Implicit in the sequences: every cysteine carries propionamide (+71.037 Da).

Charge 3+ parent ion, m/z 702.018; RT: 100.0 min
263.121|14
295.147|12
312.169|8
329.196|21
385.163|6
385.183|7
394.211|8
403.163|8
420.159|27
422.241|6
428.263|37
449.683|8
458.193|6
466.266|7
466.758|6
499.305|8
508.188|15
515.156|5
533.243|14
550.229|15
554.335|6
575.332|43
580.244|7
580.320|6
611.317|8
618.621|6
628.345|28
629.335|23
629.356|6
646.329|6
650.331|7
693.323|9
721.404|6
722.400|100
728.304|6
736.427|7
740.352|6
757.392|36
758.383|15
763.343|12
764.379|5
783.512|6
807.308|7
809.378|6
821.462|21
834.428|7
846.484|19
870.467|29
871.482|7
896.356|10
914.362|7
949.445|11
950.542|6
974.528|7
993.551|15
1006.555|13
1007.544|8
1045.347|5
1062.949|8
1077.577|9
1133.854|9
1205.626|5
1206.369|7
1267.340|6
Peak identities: [(329.196, "y3"), (428.263, "y4"), (575.332, "y5"), (722.400, "y6"), (821.462, "y7"), (1006.555, "y9"), (1077.577, "y10"), (508.188, "b4"), (914.362, "b8"), (312.169, "y3-NH3"), (466.758, "y8-NH3++"), (896.356, "b8-H2O"), (394.211, "internal VFF")]
ID: DAFCFTSALAGQVFFVPGR - secure, 99%
Molecular formula: C98H142N24O26S; Theoretical neutral mass: 2103.0248 Da; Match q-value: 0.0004; Protein's organism: Homo sapiens; Residues the ladder does not order: D1-C4, F5-A8, G11-Q12, P17-R19

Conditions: Organism(s): Homo sapiens. Digestion: trypsin. Instrument used: timsTOF Pro.